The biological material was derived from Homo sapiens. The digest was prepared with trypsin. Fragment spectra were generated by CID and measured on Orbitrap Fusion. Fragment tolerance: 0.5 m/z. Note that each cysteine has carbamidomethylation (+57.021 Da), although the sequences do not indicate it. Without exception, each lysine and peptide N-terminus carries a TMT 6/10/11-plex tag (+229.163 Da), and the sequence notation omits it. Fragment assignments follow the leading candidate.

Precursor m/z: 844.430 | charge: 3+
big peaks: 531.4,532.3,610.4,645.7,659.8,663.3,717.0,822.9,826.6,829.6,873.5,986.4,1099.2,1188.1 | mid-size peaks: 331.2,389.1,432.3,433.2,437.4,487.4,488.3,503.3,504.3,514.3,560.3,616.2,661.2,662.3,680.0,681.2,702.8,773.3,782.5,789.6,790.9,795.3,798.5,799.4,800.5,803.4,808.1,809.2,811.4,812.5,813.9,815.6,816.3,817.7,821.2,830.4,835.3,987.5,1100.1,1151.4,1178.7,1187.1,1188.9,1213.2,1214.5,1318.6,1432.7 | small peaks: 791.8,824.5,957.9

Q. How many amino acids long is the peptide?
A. Residues: 19.

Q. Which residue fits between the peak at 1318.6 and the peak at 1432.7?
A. Subtraction gives 114.1, which matches the residue mass of asparagine (N) (114.0).

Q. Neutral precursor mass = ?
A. The calculation (m/z − 1.00728) × 3 returns 2530.268 Da.

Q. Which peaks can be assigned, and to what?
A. {"y5": 616.2, "y7": 873.5, "y7 2+": 437.4, "y15 2+": 808.1, "y16 2+": 986.4, "b3": 560.3, "b8 2+": 610.4, "b9": 1318.6, "b9 2+": 659.8, "b10": 1432.7, "b10 2+": 717.0, "b12-H2O 2+": 821.2, "a3": 532.3, "y18-H2O 2+ or y9": 1099.2}

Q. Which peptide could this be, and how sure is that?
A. {"SQDKTSGGVNPEPCPICAR": "99%"}

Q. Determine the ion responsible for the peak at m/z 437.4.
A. m/z 437.4, ion y7 2+, the last 7 residues (PCPICAR), charge 2+.

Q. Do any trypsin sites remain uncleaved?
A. Number missed: 1, directly after K4.